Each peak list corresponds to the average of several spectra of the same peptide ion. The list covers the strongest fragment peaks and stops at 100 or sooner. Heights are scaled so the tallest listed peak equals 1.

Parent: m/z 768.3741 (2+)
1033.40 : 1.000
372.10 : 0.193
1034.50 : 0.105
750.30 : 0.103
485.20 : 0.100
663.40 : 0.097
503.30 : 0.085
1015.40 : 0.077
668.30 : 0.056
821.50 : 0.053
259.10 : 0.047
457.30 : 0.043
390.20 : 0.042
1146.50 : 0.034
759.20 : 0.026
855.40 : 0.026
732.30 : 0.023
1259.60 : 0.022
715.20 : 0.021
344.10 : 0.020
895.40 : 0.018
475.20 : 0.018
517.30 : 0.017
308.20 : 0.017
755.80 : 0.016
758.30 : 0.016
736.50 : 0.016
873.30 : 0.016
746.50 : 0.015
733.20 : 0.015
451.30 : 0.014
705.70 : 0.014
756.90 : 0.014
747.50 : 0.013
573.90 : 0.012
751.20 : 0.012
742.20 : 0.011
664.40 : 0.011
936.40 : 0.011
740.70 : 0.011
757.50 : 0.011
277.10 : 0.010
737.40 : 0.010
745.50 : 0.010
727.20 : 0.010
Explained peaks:
y5 663.40
y7 +GT 821.50
y9 +PD 1033.40
y10 +L 1146.50
y11 +L 1259.60
b3 +EM[Oxidation]L 390.20
b4 +L 503.30
b6 +PD 715.20
y9-H2O 1015.40
b2-H2O 259.10
b3-H2O 372.10
b4-H2O 485.20
b8-H2O 855.40
p-H2O++ 759.20
y5 13C 664.40
y9 13C 1034.50
Top candidate: EM[Oxidation]LLPDGTPDYLR (almost certain)
Chemical formula: C67H106N16O23S
Calculated monoisotopic mass: 1534.7337 Da
Bonds covered: 5 of 12
Organism: Schizosaccharomyces pombe

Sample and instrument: Sample species: Schizosaccharomyces pombe. The experiment used CID for fragmentation. Fragment masses are of low resolution, good to about 0.5 m/z.